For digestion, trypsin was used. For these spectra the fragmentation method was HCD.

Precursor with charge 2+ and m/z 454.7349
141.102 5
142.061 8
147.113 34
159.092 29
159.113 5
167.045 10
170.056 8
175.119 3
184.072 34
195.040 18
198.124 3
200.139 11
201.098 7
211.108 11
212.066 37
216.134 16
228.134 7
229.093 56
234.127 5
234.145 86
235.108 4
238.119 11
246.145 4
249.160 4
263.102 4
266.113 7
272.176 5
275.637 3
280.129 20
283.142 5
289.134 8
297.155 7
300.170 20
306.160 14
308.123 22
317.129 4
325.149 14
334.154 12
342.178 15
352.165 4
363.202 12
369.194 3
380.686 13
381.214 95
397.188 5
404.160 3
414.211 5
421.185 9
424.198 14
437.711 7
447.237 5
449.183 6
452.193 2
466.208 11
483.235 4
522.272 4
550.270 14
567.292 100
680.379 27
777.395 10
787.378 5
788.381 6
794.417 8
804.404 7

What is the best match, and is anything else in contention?
1. NNIWFSK: 99%

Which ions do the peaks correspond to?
{"147.113": "y1", "234.145": "y2", "381.214": "y3", "567.292": "y4", "680.379": "y5", "794.417": "y6", "229.093": "b2", "342.178": "b3", "216.134": "y2-18", "363.202": "y3-18", "550.270": "y4-17", "275.637": "y4-17^2", "777.395": "y6-17", "212.066": "b2-17", "325.149": "b3-17", "201.098": "a2", "200.139": "int NI-28", "228.134": "int NI", "235.108": "int FS", "272.176": "int IW-28", "300.170": "int IW", "306.160": "int WF-28", "334.154": "int WF", "414.211": "int NIW", "421.185": "int WFS", "447.237": "int IWF", "159.092": "imm(W)"}

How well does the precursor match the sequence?
Computed m/z 454.7349, giving 0.0 ppm error.

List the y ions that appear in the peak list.
y1, y2, y3, y4, y5 and y6.